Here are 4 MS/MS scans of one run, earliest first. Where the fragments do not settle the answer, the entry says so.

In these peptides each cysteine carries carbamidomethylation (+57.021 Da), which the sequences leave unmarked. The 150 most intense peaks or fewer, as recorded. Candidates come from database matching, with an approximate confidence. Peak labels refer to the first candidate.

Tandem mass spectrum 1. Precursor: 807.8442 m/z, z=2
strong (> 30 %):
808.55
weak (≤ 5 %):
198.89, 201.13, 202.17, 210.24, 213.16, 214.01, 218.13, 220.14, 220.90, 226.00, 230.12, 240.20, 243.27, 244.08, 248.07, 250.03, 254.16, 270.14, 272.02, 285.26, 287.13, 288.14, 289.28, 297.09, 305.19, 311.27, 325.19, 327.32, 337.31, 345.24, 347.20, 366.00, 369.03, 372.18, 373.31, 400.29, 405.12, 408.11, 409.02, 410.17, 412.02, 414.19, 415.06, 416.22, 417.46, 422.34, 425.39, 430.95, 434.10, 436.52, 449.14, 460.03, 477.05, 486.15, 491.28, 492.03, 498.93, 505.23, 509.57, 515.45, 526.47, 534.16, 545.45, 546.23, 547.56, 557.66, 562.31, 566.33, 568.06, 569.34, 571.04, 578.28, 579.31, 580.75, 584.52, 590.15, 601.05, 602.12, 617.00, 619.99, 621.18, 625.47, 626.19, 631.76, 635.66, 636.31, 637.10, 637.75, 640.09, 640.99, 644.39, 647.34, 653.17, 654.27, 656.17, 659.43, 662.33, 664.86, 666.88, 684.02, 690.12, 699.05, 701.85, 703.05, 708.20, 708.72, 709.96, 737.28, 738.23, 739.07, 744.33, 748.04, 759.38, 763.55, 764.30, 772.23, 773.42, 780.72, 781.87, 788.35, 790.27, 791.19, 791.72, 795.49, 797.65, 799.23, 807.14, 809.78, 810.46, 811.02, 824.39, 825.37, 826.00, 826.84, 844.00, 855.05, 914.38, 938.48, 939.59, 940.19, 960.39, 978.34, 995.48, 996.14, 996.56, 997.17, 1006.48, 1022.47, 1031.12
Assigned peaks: 201.13 [b2], 416.22 [y3], 505.23 [b5], 562.31 [y4-NH3], 579.31 [y4], 636.31 [y5], 737.28 [y6], 824.39 [y7], 938.48 [y8], 995.48 [y9]
Best hit: AESCGN[Deamidated]GNSTGYQIR [90%]; or AESCGNGN[Deamidated]STGYQIR [10%]
Same sequence; the site is what is uncertain.
Calculated mass: 1613.6740 Da | Observed mass: 1613.674 Da

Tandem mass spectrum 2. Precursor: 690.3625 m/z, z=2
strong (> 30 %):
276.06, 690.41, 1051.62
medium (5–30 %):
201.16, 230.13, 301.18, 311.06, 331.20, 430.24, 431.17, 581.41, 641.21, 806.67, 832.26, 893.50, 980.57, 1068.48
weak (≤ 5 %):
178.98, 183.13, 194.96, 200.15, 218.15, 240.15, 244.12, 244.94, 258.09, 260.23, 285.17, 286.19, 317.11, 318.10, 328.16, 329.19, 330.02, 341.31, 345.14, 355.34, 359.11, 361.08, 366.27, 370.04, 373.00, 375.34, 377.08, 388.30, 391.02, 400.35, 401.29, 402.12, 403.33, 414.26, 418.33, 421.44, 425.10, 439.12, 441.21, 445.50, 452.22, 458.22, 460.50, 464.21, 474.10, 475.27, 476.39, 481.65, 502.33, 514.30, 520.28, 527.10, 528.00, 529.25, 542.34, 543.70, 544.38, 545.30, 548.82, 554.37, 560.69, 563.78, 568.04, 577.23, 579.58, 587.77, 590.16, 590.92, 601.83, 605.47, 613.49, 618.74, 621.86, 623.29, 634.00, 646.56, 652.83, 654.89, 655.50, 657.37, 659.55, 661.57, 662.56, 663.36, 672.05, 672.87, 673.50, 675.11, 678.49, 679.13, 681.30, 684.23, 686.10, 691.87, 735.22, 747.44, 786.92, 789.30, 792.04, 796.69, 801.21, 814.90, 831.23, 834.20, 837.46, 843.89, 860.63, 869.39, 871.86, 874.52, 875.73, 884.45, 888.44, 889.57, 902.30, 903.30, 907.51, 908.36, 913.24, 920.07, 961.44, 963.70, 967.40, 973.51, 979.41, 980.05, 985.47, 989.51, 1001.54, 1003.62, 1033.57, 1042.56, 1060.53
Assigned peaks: 183.13 [b2-H2O], 201.16 [b2], 260.23 [y2], 301.18 [a3], 311.06 [b3-H2O], 329.19 [b3], 331.20 [y3], 400.35 [b4], 430.24 [y4], 581.41 [y11-H2O²⁺], 641.21 [y12²⁺], 681.30 [parent-H2O²⁺], 893.50 [y8], 980.57 [y9], 1033.57 [y10-H2O], 1051.62 [y10]
Best hit: VTQASSNN[Deamidated]FVAIK [55%]; or VTQASSN[Deamidated]NFVAIK [45%]
Same sequence; the site is what is uncertain.
Observed mass: 1378.710 Da

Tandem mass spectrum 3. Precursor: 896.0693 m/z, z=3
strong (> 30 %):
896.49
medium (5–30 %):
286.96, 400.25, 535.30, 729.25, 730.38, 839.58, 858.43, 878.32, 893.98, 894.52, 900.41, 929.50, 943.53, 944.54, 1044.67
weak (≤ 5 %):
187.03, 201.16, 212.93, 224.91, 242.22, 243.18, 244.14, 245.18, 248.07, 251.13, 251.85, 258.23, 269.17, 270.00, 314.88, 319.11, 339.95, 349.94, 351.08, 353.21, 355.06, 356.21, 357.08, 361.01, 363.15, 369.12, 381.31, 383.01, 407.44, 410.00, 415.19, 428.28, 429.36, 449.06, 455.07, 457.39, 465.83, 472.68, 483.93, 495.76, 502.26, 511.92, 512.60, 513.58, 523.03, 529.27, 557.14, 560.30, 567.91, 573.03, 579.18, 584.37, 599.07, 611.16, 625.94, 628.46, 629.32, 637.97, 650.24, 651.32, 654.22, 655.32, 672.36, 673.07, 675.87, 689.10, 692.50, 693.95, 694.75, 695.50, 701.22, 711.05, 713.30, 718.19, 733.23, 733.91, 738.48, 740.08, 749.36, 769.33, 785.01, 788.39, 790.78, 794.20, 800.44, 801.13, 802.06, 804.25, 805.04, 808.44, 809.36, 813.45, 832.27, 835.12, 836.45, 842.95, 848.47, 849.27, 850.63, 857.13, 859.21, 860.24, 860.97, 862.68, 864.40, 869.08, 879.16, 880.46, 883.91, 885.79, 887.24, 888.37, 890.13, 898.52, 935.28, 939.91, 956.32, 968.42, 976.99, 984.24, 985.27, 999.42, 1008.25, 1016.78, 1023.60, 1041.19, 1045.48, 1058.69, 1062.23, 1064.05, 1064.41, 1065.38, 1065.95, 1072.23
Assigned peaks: 242.22 [b3], 400.25 [a5], 428.28 [b5], 535.30 [y5], 729.25 [y7], 730.38 [y7 M+1], 836.45 [y16²⁺], 839.58 [y24³⁺], 858.43 [y8], 893.98 [y17²⁺], 900.41 [b9], 929.50 [y9], 943.53 [y18²⁺], 1044.67 [y10], 1045.48 [y10 M+1]
Best hit: LGAGEEDEVN[Deamidated]GNLLETDAEGHSEATK [85%]; or LGAGEEDEVNGN[Deamidated]LLETDAEGHSEATK [10%]
Same sequence; the site is what is uncertain.
Calculated mass: 2685.1889 Da | Observed mass: 2685.186 Da

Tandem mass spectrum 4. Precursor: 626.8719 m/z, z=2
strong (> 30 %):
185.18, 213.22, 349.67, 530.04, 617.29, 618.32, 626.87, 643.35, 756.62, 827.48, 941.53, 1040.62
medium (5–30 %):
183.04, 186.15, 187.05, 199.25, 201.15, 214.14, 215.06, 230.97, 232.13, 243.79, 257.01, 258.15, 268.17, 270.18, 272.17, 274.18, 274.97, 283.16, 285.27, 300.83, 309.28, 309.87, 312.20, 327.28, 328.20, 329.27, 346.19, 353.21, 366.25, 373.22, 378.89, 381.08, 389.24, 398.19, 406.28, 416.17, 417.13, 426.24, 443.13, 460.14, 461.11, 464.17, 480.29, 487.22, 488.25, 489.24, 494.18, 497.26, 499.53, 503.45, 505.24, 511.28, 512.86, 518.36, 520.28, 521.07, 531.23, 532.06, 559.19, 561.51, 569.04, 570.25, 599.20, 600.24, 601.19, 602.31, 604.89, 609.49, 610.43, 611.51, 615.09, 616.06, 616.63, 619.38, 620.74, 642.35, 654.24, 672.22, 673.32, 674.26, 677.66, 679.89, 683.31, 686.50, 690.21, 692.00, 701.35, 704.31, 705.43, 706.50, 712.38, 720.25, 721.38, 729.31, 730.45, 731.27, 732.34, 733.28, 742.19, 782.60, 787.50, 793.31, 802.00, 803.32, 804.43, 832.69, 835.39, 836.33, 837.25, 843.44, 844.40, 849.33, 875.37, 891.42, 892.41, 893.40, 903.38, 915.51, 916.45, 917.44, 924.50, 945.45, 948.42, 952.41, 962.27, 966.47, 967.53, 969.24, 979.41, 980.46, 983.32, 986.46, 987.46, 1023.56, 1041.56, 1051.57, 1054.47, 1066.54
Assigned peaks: 185.18 [a2], 213.22 [b2], 272.17 [y2], 312.20 [b3], 329.27 [y3], 378.89 [y7²⁺], 416.17 [y4], 426.24 [b4], 480.29 [b5-NH3], 497.26 [b5], 610.43 [b6], 643.35 [y6], 705.43 [b7-H2O], 756.62 [y7], 827.48 [y8], 941.53 [y9], 1023.56 [y10-NH3], 1040.62 [y10], 1041.56 [y10 M+1]
Best hit: VLVNAIINSGPR [99%]
Calculated mass: 1251.7299 Da | Observed mass: 1251.729 Da

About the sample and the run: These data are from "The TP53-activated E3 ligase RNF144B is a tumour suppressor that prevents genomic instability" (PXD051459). Sample origin: Mus musculus. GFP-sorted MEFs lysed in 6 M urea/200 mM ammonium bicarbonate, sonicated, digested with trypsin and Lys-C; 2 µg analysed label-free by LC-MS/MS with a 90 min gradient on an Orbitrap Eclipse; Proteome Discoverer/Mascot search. Conditions of this sample: material: oncogene-expressing (E1A, HRas G12V) mouse embryonic fibroblasts; genotype: control shRNA (Renilla); medium: DMEM with 10% FBS. Proteins were digested with trypsin. Instrument: Orbitrap Eclipse; fragmentation: HCD. Fragment m/z values are accurate only to about 0.5.